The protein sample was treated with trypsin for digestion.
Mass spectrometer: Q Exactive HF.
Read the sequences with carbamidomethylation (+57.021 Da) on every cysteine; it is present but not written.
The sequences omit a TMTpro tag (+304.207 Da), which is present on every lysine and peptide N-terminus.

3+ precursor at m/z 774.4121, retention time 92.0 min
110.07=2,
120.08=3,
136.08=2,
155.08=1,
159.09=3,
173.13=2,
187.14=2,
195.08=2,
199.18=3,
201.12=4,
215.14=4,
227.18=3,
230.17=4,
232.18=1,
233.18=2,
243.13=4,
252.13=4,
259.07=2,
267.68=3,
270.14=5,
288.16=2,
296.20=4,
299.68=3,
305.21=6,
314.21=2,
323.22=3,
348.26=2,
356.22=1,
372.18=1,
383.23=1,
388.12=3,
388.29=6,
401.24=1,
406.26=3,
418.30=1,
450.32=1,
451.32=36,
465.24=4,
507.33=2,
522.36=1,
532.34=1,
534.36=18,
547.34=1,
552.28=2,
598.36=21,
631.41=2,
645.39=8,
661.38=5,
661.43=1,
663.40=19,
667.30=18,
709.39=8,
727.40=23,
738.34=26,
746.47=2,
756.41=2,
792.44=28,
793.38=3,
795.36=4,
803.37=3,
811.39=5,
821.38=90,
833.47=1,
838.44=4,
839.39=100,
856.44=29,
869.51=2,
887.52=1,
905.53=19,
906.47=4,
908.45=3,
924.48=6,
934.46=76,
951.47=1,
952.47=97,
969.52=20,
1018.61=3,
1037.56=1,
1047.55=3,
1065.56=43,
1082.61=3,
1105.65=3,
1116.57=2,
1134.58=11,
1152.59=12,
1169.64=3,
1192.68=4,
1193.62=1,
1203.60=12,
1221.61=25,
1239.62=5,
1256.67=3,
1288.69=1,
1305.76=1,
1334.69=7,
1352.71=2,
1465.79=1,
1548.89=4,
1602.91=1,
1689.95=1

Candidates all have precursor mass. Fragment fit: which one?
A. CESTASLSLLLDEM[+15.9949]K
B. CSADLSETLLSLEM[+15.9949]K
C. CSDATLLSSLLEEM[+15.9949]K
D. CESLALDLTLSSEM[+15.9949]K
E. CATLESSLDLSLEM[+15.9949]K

C.

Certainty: 99%
Peak assignments: 173.13 -> LS-CO internal; 187.14 -> TL-CO internal; 199.18 -> LL-CO internal; 201.12 -> LS internal; 215.14 -> TL internal; 227.18 -> LL internal; 243.13 -> LE internal; 267.68 -> y2-CH4SO++; 270.14 -> LSS-H2O internal; 288.16 -> LSS internal; 296.20 -> LLS-H2O internal; 299.68 -> y2++; 305.21 -> tag ion; 314.21 -> LLS internal; 356.22 -> LLE internal; 372.18 -> LEE internal; 401.24 -> LLSS internal; 451.32 -> y1+; 465.24 -> b1+; 534.36 -> y2-CH4SO+; 552.28 -> b2+; 598.36 -> y2+; 663.40 -> y3-CH4SO+; 667.30 -> b3+; 709.39 -> y3-H2O+; 727.40 -> y3+; 738.34 -> b4+; 792.44 -> y11++; 811.39 -> a5+; 821.38 -> b5-H2O+; 838.44 -> y4-H2O+; 839.39 -> b5+; 856.44 -> y4+; 905.53 -> y5-CH4SO+; 924.48 -> a6+; 934.46 -> b6-H2O+; 952.47 -> b6+; 969.52 -> y5+; 1018.61 -> y6-CH4SO+; 1037.56 -> a7+; 1047.55 -> b7-H2O+; 1065.56 -> b7+; 1082.61 -> y6+; 1105.65 -> y7-CH4SO+; 1134.58 -> b8-H2O+; 1152.59 -> b8+; 1169.64 -> y7+; 1192.68 -> y8-CH4SO+; 1221.61 -> b9-H2O+; 1239.62 -> b9+; 1256.67 -> y8+; 1305.76 -> y9-CH4SO+; 1334.69 -> b10-H2O+; 1352.71 -> b10+; 1465.79 -> b11+